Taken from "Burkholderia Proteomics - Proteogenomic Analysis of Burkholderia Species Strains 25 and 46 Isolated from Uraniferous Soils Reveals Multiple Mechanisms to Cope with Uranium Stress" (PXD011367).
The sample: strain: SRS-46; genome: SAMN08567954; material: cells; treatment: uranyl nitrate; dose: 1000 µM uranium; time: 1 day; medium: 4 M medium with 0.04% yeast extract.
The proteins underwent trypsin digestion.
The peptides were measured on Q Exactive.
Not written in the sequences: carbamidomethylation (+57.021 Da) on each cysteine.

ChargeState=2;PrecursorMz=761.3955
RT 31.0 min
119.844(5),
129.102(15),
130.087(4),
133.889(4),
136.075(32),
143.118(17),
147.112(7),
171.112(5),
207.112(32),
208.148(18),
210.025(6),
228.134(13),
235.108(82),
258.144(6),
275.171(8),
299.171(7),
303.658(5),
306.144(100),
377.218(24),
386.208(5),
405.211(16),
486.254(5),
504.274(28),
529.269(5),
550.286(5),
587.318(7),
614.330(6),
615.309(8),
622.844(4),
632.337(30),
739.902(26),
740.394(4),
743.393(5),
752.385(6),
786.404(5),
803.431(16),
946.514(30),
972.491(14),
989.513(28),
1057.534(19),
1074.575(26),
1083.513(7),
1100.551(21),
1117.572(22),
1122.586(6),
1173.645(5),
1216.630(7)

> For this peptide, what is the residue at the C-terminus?
K, lysine.

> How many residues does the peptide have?
12 residues long.

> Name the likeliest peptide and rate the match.
YAAVQWK(+43.01)QTQQK
P(correct): 90%

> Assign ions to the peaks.
y1-18 129.102, y1-17 130.087, imm Y 136.075, internal AV-28 143.118, y1 147.112, internal AV 171.112, a2 207.112, internal VQ 228.134, b2 235.108, y2-17 258.144, y2 275.171, internal AVQ 299.171, b3 306.144, a4 377.218, b4 405.211, y7-18^2 486.254, y4 504.274, internal K(+43.01)QTQ 529.269, y8-18^2 550.286, y5-18 614.330, y5-17 615.309, y5 632.337, precursor-18^2 752.385, y6-17 786.404, y6 803.431, y7-17 972.491, y7 989.513, y8-17 1100.551, y8 1117.572, y9 1216.630

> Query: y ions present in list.
y1, y2, y4, y5, y6, y7, y8 and y9.

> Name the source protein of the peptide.
Type VI secretion system tube protein Hcp (VL15_33135, A0A0J5WGT5, Burkholderia cepacia), residues 132 to 143 (shared; other genes: 3).

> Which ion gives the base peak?
Ion: b3. m/z: 306.144. Corresponds to the first 3 residues (YAA), charge 1+.